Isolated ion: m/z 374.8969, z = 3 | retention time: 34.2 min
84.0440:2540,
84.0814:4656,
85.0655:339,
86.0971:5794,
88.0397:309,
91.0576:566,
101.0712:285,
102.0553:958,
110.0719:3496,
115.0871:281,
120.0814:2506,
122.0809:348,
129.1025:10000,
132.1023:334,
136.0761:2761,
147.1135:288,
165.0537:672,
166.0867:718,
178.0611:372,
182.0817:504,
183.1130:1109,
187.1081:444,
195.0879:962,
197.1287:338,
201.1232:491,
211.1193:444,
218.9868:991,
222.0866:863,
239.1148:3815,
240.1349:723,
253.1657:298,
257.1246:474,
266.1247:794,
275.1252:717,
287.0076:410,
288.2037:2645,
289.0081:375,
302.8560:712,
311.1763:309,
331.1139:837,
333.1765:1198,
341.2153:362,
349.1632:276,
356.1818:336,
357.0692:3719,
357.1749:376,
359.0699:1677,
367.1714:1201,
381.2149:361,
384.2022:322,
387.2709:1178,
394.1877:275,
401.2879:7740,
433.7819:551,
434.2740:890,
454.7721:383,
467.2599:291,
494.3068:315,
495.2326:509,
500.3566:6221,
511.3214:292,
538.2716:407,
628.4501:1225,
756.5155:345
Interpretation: THQQKVLRL
Confidence: 0.99
Bonds covered: 8 of 8
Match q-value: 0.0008
Protein: NADH dehydrogenase [ubiquinone] 1 beta subcomplex subunit 9 (NDUFB9, Q9Y6M9)
Precursor neutral mass: 1121.669 Da
Stretches of unproven order: none
Identified fragments: Q-NH3 immonium 84.0440 | K-NH3 immonium 84.0814 | L/I immonium 86.0971 | Q immonium 101.0712 | H immonium 110.0719 | y1 132.1023 | a2 211.1193 | b2 239.1148 | int(QQ) 257.1246 | int(HQ) 266.1247 | y2 288.2037 | y8 3+ 341.2153 | b3-H2O 349.1632 | b3 367.1714 | int(HQQ) 394.1877 | y3 401.2879 | y7-NH3 2+ 434.2740 | b4 495.2326 | y4 500.3566 | y8 2+ 511.3214 | y5 628.4501 | y6 756.5155

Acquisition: Sample from Homo sapiens. Recorded for this sample: extract: MHC class I immunoprecipitated peptides. Protease treatment was omitted before the peptides were measured. Instrument for these spectra: orbitrap.